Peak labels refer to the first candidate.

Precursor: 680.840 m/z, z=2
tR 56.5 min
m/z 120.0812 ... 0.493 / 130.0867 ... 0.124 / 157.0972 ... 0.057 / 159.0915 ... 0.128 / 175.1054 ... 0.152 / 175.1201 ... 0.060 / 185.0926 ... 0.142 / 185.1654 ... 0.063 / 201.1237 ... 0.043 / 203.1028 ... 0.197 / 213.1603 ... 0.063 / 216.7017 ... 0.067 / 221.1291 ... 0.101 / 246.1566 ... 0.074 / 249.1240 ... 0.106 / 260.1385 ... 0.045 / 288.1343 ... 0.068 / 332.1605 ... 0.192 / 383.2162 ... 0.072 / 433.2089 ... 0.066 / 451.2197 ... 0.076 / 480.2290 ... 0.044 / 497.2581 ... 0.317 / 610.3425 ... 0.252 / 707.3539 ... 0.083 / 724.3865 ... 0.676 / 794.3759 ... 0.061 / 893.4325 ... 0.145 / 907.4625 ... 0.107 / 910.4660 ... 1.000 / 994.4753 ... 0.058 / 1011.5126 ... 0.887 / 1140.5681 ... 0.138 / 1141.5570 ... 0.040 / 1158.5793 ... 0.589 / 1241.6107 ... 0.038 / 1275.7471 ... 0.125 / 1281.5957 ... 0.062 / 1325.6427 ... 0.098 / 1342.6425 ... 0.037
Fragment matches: 175.1201: y1; 246.1566: y2; 383.2162: y3; 497.2581: y4; 610.3425: y5; 724.3865: y6; 910.4660: y7; 1011.5126: y8; 1158.5793: y9; 203.1028: b2; 451.2197: b4; 480.2290: y4-NH3; 707.3539: y6-NH3; 893.4325: y7-NH3; 1140.5681: y9-H2O; 1141.5570: y9-NH3; 1241.6107: y10-H2O; 185.0926: b2-H2O; 332.1605: b3-H2O; 433.2089: b4-H2O; 175.1054: a2; 221.1291: int. TF-CO; 249.1240: int. TF; 260.1385: int. TW-CO; 288.1343: int. TW; 120.0812: imm F; 159.0915: imm W
Putative peptide: TTFTWNINHAR (0.99)
PTMs: none
Chemical formula: C61H89N19O17
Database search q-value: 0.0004
Protein's organism: Homo sapiens
Order taken from the database: none

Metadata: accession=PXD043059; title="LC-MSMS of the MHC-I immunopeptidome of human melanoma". This one is from Homo sapiens. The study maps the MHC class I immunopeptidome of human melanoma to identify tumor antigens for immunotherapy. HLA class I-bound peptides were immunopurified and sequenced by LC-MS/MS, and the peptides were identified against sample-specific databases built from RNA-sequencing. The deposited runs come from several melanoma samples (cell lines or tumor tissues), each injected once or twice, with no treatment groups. Conditions of this sample: extract: MHC class I immunoprecipitated peptides. Take into account that no protease digestion was applied to these peptides. The peptides were measured on orbitrap.